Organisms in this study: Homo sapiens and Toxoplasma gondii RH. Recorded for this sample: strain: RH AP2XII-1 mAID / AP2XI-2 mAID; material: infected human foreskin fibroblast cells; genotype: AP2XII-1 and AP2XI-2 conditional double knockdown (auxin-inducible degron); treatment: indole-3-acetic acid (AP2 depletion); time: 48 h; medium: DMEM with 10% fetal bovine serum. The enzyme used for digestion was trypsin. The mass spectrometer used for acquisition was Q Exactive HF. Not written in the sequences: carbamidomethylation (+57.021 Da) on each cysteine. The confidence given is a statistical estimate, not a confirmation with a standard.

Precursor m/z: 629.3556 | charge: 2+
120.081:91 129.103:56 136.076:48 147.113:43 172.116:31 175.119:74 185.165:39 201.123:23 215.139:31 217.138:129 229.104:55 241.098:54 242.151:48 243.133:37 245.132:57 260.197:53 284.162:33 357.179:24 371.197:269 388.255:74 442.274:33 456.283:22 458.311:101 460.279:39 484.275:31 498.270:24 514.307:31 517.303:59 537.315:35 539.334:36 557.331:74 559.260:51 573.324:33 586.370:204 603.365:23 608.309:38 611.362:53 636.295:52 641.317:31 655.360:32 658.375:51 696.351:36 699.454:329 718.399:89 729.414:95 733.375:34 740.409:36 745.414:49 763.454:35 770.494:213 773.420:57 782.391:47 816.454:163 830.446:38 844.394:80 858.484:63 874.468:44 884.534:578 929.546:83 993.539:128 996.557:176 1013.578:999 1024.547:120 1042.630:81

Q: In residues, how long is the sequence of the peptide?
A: It has 11 residues.

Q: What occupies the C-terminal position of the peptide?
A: R (arginine).

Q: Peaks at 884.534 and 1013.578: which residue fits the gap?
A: With a residue mass of 129.043, glutamate (E) matches the gap of 129.044.

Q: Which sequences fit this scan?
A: MLENALQALVR 0.99

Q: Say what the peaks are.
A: 1013.58 y9 | 884.53 y8 | 699.45 y6 | 770.49 y7 | 586.37 y5 | 996.56 y9-NH3 | 217.14 a2 | 458.31 y4 | 175.12 y1 | 245.13 b2 | 559.26 b5 | 242.15 internal LQ | 782.39 b7-H2O | 243.13 internal LE | 215.14 internal LE-CO | 357.18 internal LEN

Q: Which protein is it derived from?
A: RNA pseudouridine synthase domain containing protein (BN1205_108140, B9QMH6, Toxoplasma gondii), residues 5421 to 5431.

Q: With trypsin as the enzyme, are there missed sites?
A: No missed sites.

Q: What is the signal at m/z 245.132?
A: The ion b2 accounts for m/z 245.132: the first 2 residues (ML), charge 1+.

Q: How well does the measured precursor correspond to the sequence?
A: Calculated m/z: 629.3528; error: +4.4 ppm.